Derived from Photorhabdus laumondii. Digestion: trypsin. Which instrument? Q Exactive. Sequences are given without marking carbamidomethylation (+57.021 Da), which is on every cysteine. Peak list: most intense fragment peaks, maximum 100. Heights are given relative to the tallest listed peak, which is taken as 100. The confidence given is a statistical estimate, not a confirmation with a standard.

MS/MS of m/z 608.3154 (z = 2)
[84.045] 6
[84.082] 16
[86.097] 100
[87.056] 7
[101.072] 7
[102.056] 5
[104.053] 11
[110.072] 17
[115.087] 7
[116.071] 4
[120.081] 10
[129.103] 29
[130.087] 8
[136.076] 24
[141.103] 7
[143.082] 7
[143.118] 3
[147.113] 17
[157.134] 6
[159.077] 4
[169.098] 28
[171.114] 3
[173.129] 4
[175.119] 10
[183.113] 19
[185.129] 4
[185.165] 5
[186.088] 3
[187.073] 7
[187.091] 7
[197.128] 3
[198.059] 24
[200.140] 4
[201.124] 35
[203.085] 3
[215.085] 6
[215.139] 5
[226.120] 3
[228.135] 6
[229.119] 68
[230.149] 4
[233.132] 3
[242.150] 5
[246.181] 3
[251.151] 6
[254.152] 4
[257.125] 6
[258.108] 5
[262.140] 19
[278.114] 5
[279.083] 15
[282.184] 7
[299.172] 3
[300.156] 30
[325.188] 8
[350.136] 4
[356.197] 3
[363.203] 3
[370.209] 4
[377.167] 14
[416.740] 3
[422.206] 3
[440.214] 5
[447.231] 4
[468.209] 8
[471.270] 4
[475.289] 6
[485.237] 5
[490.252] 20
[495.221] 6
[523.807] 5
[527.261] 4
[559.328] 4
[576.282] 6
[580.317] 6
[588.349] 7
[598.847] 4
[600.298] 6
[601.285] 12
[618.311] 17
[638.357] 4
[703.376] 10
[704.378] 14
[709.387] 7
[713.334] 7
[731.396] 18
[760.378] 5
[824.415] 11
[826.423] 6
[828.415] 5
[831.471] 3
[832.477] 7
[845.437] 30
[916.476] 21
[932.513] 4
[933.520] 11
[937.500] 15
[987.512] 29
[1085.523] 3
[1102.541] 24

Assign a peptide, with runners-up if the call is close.
LDAANLQLDDK
Certainty: almost certain, 99%

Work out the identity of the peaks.
147.113: y1 +K
262.140: y2 +D
377.167: y3 +D
490.252: y4 +L
618.311: y5 +Q
731.396: y6 +L
845.437: y7 +N
916.476: y8 +A
987.512: y9 +A
1102.541: y10 +D
229.119: b2 +LD
300.156: b3 +A
485.237: b5 +AN
129.103: y1-18
130.087: y1-17
600.298: y5-18
601.285: y5-17
828.415: y7-17
1085.523: y10-17
468.209: b5-17
201.124: a2
115.087: internal AA-28
143.082: internal AA
159.077: internal DA-28
186.088: internal AN
187.073: internal DA
200.140: internal NL-28
228.135: internal NL
242.150: internal LQ
257.125: internal AAN
258.108: internal DAA
299.172: internal ANL
356.197: internal NLQ
370.209: internal AANL
84.045: imm. Q-17
84.082: imm. K-17
86.097: imm. L/I
87.056: imm. N
101.072: imm. Q

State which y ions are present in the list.
y1, y2, y3, y4, y5, y6, y7, y8, y9 and y10.

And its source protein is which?
SH3 domain-containing protein (GPY51_09275, A0A6L9JJT0), residues 155 to 165.

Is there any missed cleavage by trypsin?
There are none.